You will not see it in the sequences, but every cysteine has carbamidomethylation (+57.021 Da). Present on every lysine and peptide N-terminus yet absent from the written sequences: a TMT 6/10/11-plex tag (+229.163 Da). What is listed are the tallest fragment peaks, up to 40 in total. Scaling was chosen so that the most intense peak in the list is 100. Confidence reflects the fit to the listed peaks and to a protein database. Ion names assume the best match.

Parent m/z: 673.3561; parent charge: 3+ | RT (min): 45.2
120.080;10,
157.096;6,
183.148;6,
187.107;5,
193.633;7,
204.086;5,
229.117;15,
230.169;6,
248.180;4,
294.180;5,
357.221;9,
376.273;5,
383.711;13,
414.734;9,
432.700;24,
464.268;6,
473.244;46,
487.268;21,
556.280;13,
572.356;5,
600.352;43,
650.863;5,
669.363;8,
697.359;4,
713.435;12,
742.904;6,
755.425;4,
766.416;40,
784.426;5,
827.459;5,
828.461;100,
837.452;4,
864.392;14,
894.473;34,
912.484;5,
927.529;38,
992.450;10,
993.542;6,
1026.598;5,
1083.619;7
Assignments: b5 828.461, y4 473.244, b3 600.352, y7-H3PO4 766.416, b6 927.529, y9-H3PO4 894.473, y7²⁺ 432.700, b2 487.268, internal ID 229.117, y7 864.392, y5-H3PO4 556.280, y7-H3PO4²⁺ 383.711, b4 713.435, y9 992.450, y6-H3PO4 669.363, b8 1083.619, cleaved tag 230.169, internal VG 157.096, y10-H3PO4 993.542, a3 572.356, b7 1026.598, y8-H3PO4 837.452
Candidates:
- EQIIDVVGAPLT[Phospho]PNSR - secure
Chemical formula: C82[13C]4H146N22[15N]O30P; Calculated mass: 2017.0448 Da; Share of listed intensity explained: 81%; Bonds covered: 9 of 15; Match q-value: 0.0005; From protein: DNA methyltransferase 1-associated protein 1 (dmap1, Q7ZUN3); Taxon: Danio rerio; Order taken from the database: E1-Q2, P10-T12, P13-R16

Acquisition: In terms of species, the sample is from Danio rerio. The sample: material: liver; extract: IMAC phosphopeptide enrichment; tmt mix: wild type and elovl6 knockout livers. Protease for the digest: trypsin. Mass spectrometer: Q Exactive Plus. Fragmentation method: HCD.